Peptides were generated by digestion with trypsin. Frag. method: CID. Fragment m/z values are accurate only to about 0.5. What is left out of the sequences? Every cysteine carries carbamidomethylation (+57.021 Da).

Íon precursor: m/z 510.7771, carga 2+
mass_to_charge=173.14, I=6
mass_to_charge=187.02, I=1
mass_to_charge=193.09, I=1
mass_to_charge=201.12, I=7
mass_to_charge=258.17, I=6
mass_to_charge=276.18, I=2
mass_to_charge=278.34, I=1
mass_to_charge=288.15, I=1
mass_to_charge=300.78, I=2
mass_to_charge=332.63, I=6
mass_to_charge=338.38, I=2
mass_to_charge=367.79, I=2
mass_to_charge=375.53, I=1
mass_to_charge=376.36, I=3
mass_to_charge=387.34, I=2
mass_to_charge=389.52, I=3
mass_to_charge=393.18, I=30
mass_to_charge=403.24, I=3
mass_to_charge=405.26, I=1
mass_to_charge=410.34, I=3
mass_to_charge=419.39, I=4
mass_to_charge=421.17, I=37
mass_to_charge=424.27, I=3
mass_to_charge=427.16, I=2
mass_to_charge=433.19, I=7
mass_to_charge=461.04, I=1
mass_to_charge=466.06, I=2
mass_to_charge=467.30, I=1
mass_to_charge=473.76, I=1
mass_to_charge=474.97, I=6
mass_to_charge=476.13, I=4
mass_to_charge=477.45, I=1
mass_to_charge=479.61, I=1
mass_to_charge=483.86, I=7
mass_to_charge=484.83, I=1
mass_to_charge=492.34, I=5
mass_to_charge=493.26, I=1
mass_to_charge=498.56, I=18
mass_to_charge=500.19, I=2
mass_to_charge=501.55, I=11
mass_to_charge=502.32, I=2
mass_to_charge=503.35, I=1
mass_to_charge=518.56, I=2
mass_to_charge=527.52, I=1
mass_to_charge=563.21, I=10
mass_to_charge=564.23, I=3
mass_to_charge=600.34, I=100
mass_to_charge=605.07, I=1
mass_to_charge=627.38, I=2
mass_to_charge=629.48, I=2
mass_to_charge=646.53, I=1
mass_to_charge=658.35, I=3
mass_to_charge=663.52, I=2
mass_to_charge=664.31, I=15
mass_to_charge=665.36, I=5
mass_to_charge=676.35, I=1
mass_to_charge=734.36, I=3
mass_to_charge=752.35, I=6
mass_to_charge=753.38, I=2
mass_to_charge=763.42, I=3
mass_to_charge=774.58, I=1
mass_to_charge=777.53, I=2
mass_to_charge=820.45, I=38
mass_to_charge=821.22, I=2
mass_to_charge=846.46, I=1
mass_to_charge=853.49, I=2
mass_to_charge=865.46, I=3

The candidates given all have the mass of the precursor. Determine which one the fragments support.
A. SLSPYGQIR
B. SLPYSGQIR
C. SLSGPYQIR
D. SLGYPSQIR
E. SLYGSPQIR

Option D. Matching the b and y ions to the spectrum gives 8 for A, 9 for B, 9 for C, 14 for D and 10 for E.

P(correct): 0.99
Fragment assignments: 600.34 is y5 | 300.78 is y5(2+) | 763.42 is y6 | 820.45 is y7 | 201.12 is b2 | 258.17 is b3 | 421.17 is b4 | 403.24 is b4-H2O | 500.19 is b5-H2O | 173.14 is a2 | 393.18 is a4 | 501.55 is parent-H2O(2+)